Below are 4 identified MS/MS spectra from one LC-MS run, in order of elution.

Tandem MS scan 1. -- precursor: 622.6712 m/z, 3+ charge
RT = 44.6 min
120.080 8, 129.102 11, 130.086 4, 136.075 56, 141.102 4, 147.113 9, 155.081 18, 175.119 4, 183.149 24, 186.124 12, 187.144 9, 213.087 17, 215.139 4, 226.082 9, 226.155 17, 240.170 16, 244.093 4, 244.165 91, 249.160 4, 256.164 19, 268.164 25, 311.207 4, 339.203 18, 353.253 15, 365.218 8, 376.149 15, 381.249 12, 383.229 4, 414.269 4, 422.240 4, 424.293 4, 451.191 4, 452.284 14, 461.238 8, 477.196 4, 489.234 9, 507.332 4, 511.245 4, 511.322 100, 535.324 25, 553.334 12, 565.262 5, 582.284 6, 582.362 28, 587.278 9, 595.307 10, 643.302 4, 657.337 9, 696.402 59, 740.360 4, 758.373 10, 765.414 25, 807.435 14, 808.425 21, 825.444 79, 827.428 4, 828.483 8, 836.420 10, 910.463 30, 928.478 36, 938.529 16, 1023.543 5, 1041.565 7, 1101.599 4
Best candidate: IGPIATPDYIQ(deam)NAPGLPK
Posterior probability: 95%
Theoretical neutral mass: 1864.9935 Da
Bonds covered: 13 of 17
Organism: Homo sapiens
Marked peaks: 147.113 -> y1 | 244.165 -> y2 | 414.269 -> y4 | 511.322 -> y5 | 256.164 -> y5^2 | 582.362 -> y6 | 696.402 -> y7 | 825.444 -> y8 | 938.529 -> y9 | 1101.599 -> y10 | 657.337 -> y12^2 | 268.164 -> b3 | 381.249 -> b4 | 452.284 -> b5 | 553.334 -> b6 | 765.414 -> b8 | 928.478 -> b9 | 1041.565 -> b10 | 129.102 -> y1-18 | 130.086 -> y1-17 | 226.155 -> y2-18 | 808.425 -> y8-17 | 535.324 -> b6-18 | 910.463 -> b9-18 | 1023.543 -> b10-18 | 240.170 -> a3 | 353.253 -> a4 | 424.293 -> a5 | 155.081 -> int GP | 213.087 -> int PD | 244.093 -> int Q(deam)N | 339.203 -> int GPIA | 365.218 -> int PGLP | 376.149 -> int PDY | 383.229 -> int PIAT | 477.196 -> int TPDY | 489.234 -> int PDYI | 595.307 -> int PIATPD | 136.075 -> immonium Y

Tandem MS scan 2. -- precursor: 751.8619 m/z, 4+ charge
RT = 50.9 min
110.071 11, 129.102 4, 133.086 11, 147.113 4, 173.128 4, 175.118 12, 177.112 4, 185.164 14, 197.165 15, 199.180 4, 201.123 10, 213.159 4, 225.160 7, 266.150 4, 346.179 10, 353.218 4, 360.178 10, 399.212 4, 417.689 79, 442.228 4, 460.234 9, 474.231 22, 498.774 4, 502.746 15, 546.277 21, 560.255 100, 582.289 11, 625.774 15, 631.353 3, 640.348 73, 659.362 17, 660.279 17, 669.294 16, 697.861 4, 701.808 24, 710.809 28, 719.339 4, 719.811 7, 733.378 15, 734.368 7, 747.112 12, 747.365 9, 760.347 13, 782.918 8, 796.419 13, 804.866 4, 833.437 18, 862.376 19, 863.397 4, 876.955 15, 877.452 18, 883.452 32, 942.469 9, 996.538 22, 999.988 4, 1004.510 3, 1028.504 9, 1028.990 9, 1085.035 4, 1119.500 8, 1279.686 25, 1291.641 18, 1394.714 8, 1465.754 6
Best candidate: (ac)-IAQNDHDLGDMSTVADPSVISHLFSHR
Posterior probability: 99%
Theoretical neutral mass: 3003.4145 Da
Bonds covered: 17 of 26
Organism: Homo sapiens
Marked peaks: 175.118 -> y1 | 399.212 -> y3 | 546.277 -> y4 | 659.362 -> y5 | 796.419 -> y6 | 883.452 -> y7 | 442.228 -> y7^2 | 996.538 -> y8 | 498.774 -> y8^2 | 1279.686 -> y11 | 640.348 -> y11^2 | 1394.714 -> y12 | 697.861 -> y12^2 | 1465.754 -> y13 | 733.378 -> y13^2 | 782.918 -> y14^2 | 833.437 -> y15^2 | 876.955 -> y16^2 | 942.469 -> y17^2 | 999.988 -> y18^2 | 1028.504 -> y19^2 | 1085.035 -> y20^2 | 747.365 -> parent-18^4 | 110.071 -> immonium H | 877.452 -> y16^2 13C

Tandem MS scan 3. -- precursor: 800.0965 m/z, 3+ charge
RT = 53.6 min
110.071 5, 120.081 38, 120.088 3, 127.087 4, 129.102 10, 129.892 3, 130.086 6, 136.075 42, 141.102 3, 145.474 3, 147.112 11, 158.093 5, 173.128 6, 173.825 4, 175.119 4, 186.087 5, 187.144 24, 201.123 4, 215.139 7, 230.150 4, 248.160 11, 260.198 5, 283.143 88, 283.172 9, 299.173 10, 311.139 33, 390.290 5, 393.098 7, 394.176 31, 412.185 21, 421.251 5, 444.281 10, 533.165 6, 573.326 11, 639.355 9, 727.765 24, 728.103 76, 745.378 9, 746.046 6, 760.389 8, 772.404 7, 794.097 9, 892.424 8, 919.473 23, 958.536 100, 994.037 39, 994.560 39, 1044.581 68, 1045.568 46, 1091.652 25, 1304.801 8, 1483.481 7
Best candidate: FYTAPTAIRLLMKFGDEPVTK
Posterior probability: 90%
Theoretical neutral mass: 2397.2766 Da
Bonds covered: 9 of 20
Organism: Homo sapiens
Marked peaks: 147.112 -> y1 | 248.160 -> y2 | 444.281 -> y4 | 573.326 -> y5 | 745.378 -> y7 | 892.424 -> y8 | 958.536 -> y17^2 | 994.037 -> y18^2 | 1044.581 -> y19^2 | 311.139 -> b2 | 412.185 -> b3 | 129.102 -> y1-18 | 130.086 -> y1-17 | 230.150 -> y2-18 | 394.176 -> b3-18 | 283.143 -> a2 | 794.097 -> parent-18^3 | 173.128 -> int VT-28 | 201.123 -> int VT | 120.081 -> immonium F | 136.075 -> immonium Y

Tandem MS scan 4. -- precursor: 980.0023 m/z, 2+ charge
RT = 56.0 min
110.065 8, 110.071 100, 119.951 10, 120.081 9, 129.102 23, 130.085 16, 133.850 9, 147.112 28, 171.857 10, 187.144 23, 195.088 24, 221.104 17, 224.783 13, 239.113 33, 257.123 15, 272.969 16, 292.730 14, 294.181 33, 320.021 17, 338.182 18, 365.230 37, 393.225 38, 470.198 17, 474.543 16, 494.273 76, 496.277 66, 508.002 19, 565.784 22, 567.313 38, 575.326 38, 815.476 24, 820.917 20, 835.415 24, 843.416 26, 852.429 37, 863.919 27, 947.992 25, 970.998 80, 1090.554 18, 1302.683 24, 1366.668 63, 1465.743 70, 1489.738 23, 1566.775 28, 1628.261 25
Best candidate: GVVHTVGGYM(ox)LYVATTFK
Posterior probability: 99%
Theoretical neutral mass: 1957.9972 Da
Bonds covered: 9 of 17
Organism: Homo sapiens
Marked peaks: 147.112 -> y1 | 294.181 -> y2 | 496.277 -> y4 | 567.313 -> y5 | 1366.668 -> y12 | 1465.743 -> y13 | 1566.775 -> y14 | 852.429 -> y15^2 | 393.225 -> b4 | 494.273 -> b5 | 565.784 -> b11^2 | 130.085 -> y1-17 | 843.416 -> y15-18^2 | 575.326 -> b6-18 | 129.102 -> a2 | 365.230 -> a4 | 970.998 -> parent-18^2 | 221.104 -> int HT-18 | 239.113 -> int HT | 338.182 -> int VHT | 110.071 -> immonium H | 120.081 -> immonium F

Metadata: In terms of species, the sample is from Homo sapiens. The digestion used trypsin. Fragmentation was done with HCD.